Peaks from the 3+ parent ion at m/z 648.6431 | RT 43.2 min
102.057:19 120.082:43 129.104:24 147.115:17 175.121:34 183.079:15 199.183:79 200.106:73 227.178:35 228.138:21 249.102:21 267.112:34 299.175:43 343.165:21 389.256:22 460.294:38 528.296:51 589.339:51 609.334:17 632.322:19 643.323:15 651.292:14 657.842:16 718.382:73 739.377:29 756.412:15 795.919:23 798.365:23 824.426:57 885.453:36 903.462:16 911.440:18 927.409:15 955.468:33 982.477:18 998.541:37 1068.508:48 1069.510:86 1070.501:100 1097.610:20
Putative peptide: EHPTWFENGQEEATIR (prob. 99%)
Elemental formula: C85H122N24O29 | Theoretical neutral mass: 1942.8810 Da | Precursor error: +13.6 ppm | From protein: DNA mismatch repair protein MutL (mutL, A0ABS7V2W3) | Residues: 549-564 | Observed mass: 1942.907 Da
Peak labels: y1 = 175.121 | y3 = 389.256 | y4 = 460.294 | y5 = 589.339 | y6 = 718.382 | y8 = 903.462 | b2 = 267.112 | b5 = 651.292 | b6 = 798.365 | b7 = 927.409 | y8-H2O = 885.453 | b2-H2O = 249.102 | a1 = 102.057 | imm. F = 120.082
Likely co-fragmented peptide: AQVIEIDPANAR [z=2] - b2 = 200.106 | b3 = 299.175 | y5 = 528.296 | y6 = 643.323 | y7 = 756.412 | y9 = 998.541 | y10 = 1097.610

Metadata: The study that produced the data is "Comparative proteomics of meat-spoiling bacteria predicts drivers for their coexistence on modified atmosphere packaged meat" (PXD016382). The proteins were cleaved with trypsin. The measurements used Q Exactive HF-X as the mass spectrometer and HCD for fragmentation.